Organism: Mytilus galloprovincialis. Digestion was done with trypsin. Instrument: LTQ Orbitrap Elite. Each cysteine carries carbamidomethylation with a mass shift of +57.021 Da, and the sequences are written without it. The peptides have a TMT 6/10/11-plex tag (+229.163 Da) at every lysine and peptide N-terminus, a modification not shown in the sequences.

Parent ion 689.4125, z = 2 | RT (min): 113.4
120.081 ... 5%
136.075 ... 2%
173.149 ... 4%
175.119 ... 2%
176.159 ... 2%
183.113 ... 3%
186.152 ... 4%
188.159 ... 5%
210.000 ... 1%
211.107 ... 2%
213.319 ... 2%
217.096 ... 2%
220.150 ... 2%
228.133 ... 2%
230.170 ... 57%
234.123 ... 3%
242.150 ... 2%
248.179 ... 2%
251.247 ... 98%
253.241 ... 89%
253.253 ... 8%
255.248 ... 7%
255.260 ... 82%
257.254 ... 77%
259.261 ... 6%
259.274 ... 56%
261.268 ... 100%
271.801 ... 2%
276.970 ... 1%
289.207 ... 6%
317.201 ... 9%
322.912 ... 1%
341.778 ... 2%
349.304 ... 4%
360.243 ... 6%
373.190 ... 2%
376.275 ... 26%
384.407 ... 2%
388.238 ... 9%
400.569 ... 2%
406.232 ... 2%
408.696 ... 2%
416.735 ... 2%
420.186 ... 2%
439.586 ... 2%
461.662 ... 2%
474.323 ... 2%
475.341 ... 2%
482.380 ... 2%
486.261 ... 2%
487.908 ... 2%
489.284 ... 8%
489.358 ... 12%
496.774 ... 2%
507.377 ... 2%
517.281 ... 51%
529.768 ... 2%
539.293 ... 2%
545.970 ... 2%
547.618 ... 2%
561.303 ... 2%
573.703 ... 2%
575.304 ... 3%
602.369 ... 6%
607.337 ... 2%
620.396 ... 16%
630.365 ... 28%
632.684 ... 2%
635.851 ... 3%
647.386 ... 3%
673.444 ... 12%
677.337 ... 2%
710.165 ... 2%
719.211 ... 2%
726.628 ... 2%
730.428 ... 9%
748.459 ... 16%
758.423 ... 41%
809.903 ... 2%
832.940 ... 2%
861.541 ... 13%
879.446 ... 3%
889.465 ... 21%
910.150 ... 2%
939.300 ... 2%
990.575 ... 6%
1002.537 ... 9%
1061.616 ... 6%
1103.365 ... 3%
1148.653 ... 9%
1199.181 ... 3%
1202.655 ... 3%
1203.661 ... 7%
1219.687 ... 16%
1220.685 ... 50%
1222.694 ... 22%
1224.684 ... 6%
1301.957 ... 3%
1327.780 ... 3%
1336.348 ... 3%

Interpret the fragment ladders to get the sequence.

The precursor's neutral mass is 1376.810 Da, given m/z 689.4125 and charge 2+.

y ions read from the C-terminal end; the starting point is water plus a proton (19.018):
y1 376.275: +357.257 = K(+229.16)
y2 489.358: +113.083 = L/I
y3 620.396: +131.038 = M
y4 748.459: +128.063 = Q
y5 861.541: +113.082 = L/I
y6 990.575: +129.034 = E
y7 1061.616: +71.041 = A
Last y ion to whole peptide (MH+): 316.20 = S with the terminal +229.16

The b series goes from the N-terminus, and its starting value is a proton (1.007):
b1 317.201: +316.194 = S with the terminal +229.16
b2 388.238: +71.037 = A
b3 517.281: +129.043 = E
b4 630.365: +113.084 = L/I
b5 758.423: +128.058 = Q
b6 889.465: +131.042 = M
b7 1002.537: +113.072 = L/I
What remains between the final b ion and the whole peptide (MH+, less water)? 357.27 = K(+229.16)

The peptide that matches is SAEIQMLK, with a calculated mass of 1376.810 Da. Note that the steps do not separate L from I.

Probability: 99%
Peak identities:
* 376.28 = y1
* 489.36 = y2
* 620.40 = y3
* 748.46 = y4
* 861.54 = y5
* 990.58 = y6
* 1061.62 = y7
* 317.20 = b1
* 388.24 = b2
* 517.28 = b3
* 630.37 = b4
* 758.42 = b5
* 889.47 = b6
* 1002.54 = b7
* 289.21 = a1
* 360.24 = a2
* 489.28 = a3
* 602.37 = a4
* 730.43 = a5
* 373.19 = internal IQM
* 230.17 = intact tag